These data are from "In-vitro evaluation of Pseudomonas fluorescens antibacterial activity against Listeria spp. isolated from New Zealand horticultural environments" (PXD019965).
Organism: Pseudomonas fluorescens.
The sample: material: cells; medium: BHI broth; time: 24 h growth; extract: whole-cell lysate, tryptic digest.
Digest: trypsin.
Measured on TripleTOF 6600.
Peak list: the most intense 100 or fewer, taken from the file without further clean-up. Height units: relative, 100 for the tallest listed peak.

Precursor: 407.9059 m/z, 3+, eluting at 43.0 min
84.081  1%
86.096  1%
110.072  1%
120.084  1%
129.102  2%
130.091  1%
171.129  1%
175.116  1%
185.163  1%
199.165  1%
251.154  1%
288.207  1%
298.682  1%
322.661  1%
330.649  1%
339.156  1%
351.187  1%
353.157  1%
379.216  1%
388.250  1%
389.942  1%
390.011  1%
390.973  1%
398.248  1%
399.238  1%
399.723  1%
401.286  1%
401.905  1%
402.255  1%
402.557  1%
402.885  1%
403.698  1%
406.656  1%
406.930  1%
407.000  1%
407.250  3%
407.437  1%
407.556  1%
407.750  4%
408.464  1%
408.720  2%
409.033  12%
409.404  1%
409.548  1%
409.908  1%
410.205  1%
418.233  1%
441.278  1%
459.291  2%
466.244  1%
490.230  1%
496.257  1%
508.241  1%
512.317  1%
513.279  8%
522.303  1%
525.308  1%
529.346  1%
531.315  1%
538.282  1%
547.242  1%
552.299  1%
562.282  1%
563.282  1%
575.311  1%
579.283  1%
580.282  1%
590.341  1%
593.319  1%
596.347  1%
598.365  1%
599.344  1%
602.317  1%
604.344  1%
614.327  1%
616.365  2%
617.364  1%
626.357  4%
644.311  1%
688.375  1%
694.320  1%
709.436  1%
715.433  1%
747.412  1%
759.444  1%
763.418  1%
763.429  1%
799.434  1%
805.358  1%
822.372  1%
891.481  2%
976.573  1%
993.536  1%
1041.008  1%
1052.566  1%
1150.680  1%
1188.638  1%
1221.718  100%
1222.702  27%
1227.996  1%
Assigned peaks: {"388.250": "y4+", "459.291": "y5+ +A", "596.347": "y6+ +H", "298.682": "y6++", "709.436": "y7+ +L", "398.248": "b3+ +RLQ", "513.279": "b4+ +D", "626.357": "b5+ +L", "763.418": "b6+ +H", "891.481": "b8+ +AG", "496.257": "b4-NH3+", "598.365": "a5+", "401.905": "precursor-H2O+++", "84.081": "imm(K-NH3)", "86.096": "imm(L/I)", "110.072": "imm(H)"}
Likeliest peptide: RLQDLHAGLKA
Confidence in the match: weak
Other contenders: RLQDLHAGIKA, weak
Leucine and isoleucine cannot be told apart here.
Likely interfering peptide: SGHALNNQLLR, charge 3, m/z 408.23; its peaks: b4+ 353.157, y3+ 401.286, b5+ 466.244, y4+ 529.346, b6+ 580.282